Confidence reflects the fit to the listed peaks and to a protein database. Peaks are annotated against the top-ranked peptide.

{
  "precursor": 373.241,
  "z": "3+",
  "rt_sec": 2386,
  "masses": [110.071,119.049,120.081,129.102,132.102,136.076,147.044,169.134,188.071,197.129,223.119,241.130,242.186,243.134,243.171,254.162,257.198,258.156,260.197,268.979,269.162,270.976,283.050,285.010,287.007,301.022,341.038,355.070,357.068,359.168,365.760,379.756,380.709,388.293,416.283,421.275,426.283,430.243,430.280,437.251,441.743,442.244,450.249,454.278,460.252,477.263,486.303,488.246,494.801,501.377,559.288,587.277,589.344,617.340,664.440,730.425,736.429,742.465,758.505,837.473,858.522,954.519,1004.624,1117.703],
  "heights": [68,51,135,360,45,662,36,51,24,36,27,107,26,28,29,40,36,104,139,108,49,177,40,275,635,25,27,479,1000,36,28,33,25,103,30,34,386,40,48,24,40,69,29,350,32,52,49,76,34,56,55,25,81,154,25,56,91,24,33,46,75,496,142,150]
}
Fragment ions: 132.10: y(1) +L; 260.20: y(2) +K; 388.29: y(3) +K; 501.38: y(4) +L; 664.44: y(5) +Y; 258.16: b(2) +TR; 454.28: b(4) +PV; 617.34: b(5) +Y; 730.43: b(6) +L; 858.52: b(7) +K; 242.19: y(2)-H2O; 243.17: y(2)-NH3; 241.13: b(2)-NH3; 437.25: b(4)-NH3; 426.28: a(4); 589.34: a(5); 1117.70: precursor; 136.08: Imm-Y
Putative IDs: {"TRPVYLKKL": "99%"}
Share of listed intensity explained: 33%; Bond coverage: 6 of 8; From protein: Inner nuclear membrane protein Man1 (LEMD3, Q9Y2U8); Residues: 35-43; Species: Homo sapiens; Measured neutral mass: 1116.701 Da

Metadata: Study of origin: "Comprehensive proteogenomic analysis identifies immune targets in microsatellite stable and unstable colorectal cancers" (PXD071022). The analysed material came from Homo sapiens. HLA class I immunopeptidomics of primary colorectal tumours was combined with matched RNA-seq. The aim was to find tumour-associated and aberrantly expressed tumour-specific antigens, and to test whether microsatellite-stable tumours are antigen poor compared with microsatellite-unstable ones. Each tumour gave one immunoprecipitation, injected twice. Sample details: material: primary tumor tissue (colon); clinical group: colorectal adenocarcinoma; extract: HLA class I peptides (W6/32 immunoprecipitation). These are peptides measured without any protease digest. The instrument in this experiment was Orbitrap Ascend.